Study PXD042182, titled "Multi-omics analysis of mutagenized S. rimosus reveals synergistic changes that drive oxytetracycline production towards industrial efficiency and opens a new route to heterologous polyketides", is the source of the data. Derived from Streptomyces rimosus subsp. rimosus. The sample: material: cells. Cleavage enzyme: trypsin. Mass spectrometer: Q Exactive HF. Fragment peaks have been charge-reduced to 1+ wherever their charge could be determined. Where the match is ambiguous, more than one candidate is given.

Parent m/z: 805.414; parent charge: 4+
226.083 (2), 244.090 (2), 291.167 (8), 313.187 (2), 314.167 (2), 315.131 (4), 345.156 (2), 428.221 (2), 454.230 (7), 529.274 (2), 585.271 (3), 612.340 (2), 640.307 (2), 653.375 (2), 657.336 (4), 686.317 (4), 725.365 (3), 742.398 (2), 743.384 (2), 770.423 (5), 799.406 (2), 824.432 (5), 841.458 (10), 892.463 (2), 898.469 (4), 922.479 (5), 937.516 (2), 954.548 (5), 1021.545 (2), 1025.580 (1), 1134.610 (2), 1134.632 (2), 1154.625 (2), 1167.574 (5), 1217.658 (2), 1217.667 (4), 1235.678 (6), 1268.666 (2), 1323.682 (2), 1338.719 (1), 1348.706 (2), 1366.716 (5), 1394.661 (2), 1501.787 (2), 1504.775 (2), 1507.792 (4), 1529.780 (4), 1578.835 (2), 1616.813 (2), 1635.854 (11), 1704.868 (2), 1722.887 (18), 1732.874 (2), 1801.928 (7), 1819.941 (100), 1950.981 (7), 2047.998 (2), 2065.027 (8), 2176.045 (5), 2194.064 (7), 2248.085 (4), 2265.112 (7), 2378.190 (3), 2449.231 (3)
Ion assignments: y3 +SGK 291.167, y4 +Y 454.230, y5 +M 585.271, y6 +T 686.317, y7 +L 799.406, y8 +V 898.469, y11 +PGD 1167.574, y12 +R 1323.682, y14 +AL 1507.792, y15 +A 1578.835, y16 +G 1635.854, y17 +S 1722.887, y18 +P 1819.941, y19 +M 1950.981, y20 +N 2065.027, y21 +E 2194.064, y22 +A 2265.112, y23 +L 2378.190, y24 +A 2449.231, b3 +VNV 313.187, b6 +TGW 657.336, b7 +L 770.423, b8 +A 841.458, b9 +L 954.548, b10 +A 1025.580, b11 +E 1154.625, b12 +N 1268.666, y17-H2O 1704.868, y18-H2O 1801.928, y20-NH3 2047.998, y21-H2O 2176.045, y22-NH3 2248.085, b6-NH3 640.307, b8-NH3 824.432, b9-NH3 937.516, internal AEN 315.131, internal TGW 345.156
Possible peptides:
1. VNVTGWLALAENMPSGAALRPGDVLTMYSGK | very high, 99%
Mods: none
Elemental formula: C142H228N38O43S2
Calculated monoisotopic mass: 3217.6264 Da
Cleavages seen: 21 of 30
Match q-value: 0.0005
Taxon: Streptomyces rimosus